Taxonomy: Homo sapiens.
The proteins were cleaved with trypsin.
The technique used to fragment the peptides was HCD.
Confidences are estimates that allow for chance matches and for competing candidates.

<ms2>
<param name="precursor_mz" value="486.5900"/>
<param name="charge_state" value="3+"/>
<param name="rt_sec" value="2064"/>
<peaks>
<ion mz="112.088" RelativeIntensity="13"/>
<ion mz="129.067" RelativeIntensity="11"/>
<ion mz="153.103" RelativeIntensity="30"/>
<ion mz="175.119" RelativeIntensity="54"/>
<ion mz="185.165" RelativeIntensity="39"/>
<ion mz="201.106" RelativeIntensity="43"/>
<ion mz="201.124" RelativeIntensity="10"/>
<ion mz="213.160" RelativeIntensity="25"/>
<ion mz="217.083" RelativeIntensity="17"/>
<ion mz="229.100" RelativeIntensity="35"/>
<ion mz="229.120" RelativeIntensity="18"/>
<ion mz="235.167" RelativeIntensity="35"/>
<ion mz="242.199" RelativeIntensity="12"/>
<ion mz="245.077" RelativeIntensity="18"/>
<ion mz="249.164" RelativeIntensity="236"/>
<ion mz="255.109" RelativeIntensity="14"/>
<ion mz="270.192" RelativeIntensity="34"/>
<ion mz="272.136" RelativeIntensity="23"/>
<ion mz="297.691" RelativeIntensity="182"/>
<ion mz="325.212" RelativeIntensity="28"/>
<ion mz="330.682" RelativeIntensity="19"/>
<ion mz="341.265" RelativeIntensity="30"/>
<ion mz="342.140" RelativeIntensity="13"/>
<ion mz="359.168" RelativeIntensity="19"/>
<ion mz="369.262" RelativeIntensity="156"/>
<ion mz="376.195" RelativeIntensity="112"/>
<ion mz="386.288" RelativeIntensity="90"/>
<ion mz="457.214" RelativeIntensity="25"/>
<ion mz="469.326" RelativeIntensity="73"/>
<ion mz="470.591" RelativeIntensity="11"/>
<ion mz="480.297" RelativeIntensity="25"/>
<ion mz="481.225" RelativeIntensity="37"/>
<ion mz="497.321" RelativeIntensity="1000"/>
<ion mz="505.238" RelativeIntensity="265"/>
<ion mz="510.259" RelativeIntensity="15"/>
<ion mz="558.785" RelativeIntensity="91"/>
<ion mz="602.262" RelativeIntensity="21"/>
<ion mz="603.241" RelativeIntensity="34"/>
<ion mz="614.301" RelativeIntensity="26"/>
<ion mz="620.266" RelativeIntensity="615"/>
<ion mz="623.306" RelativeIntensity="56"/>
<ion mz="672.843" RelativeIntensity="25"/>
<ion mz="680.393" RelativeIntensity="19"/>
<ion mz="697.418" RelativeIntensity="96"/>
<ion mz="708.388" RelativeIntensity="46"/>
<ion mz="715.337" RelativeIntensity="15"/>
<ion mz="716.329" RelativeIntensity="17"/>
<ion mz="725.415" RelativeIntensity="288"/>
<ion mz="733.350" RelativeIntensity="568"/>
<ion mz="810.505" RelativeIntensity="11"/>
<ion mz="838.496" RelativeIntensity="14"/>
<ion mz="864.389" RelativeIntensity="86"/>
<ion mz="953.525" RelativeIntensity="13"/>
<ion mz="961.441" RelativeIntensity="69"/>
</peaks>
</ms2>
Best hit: RIVQPMIDQ(+0.98)SNR, 0.99
Modified residues: deamidation on Q9
Calculated mass: 1456.7456 Da
Explained intensity: 90%
Measured neutral mass: 1456.748 Da
Order taken from the database: R1-I2, S10-N11
Fragment annotation: immonium R-NH3 at 112.088 | y1+ at 175.119 | internal IV-CO at 185.165 | internal PM-CO at 201.106 | internal ID-CO at 201.124 | internal IV at 213.160 | internal Q(+0.98)S at 217.083 | internal PM at 229.100 | internal ID at 229.120 | a2+ at 242.199 | internal DQ(+0.98) at 245.077 | b4++ at 249.164 | b2+ at 270.192 | y2-NH3+ at 272.136 | b5++ at 297.691 | a3+ at 341.265 | y3-NH3+ at 359.168 | b3+ at 369.262 | y3+ at 376.195 | internal PMID at 457.214 | a4+ at 469.326 | b4-NH3+ at 480.297 | y8++ at 481.225 | b4+ at 497.321 | y4+ at 505.238 | y5-NH3+ at 603.241 | y5+ at 620.266 | a6+ at 697.418 | b6-NH3+ at 708.388 | y6-H2O+ at 715.337 | y6-NH3+ at 716.329 | b6+ at 725.415 | y6+ at 733.350 | a7+ at 810.505 | b7+ at 838.496 | y7+ at 864.389 | b8+ at 953.525 | y8+ at 961.441